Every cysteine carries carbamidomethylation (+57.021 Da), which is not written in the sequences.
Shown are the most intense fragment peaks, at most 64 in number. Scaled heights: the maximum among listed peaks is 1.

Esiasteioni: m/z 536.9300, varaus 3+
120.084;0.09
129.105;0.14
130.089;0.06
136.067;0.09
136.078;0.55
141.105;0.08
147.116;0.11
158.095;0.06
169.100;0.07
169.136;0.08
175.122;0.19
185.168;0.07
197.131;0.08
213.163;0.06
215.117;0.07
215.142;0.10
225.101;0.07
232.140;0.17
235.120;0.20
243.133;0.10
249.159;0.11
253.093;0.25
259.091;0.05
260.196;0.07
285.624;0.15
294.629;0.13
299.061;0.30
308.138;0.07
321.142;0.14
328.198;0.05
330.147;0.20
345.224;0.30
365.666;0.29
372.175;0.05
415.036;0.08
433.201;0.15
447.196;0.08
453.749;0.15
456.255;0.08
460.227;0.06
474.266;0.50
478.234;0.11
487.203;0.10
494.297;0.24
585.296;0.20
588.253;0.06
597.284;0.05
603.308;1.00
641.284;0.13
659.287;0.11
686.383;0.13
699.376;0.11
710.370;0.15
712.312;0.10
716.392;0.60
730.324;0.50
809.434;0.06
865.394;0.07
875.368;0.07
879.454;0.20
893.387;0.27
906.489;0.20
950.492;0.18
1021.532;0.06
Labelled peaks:
232.140 → y2 +GR
345.224 → y3 +L
474.266 → y4 +E
603.308 → y5 +Q[+0.9840]
716.392 → y6 +L
879.454 → y7 +Y
950.492 → y8 +A
1021.532 → y9 +A
253.093 → b2 +DH
487.203 → b4 +PH
588.253 → b5 +T
294.629 → b5^2+
659.287 → b6 +A
330.147 → b6^2+
730.324 → b7 +A
365.666 → b7^2+
893.387 → b8 +Y
447.196 → b8^2+
328.198 → y3-17
456.255 → y4-18
585.296 → y5-18
285.624 → b5-18^2+
641.284 → b6-18
321.142 → b6-18^2+
712.312 → b7-18
865.394 → a8
235.120 → int. HP
243.133 → int. LQ[+0.9840]
259.091 → int. Q[+0.9840]E
372.175 → int. HPH
Candidate sequences:
1. DHPHTAAYLQ[+0.9840]ELGR (0.99)
Chemical formula: C70H105N21O23
Mass error: -0.7 ppm
Explained intensity: 61%
Cleavages seen: 10 of 13
Source protein: Putative peptidyl-tRNA hydrolase PTRHD1 (PTRHD1, Q6GMV3)

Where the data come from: The sample comes from Homo sapiens. Sample conditions: run type: fraction series; strain: HEK293; material: cells; dose: 250 µg peptide; fraction: 05. Digest: trypsin. Fragmentation type: HCD.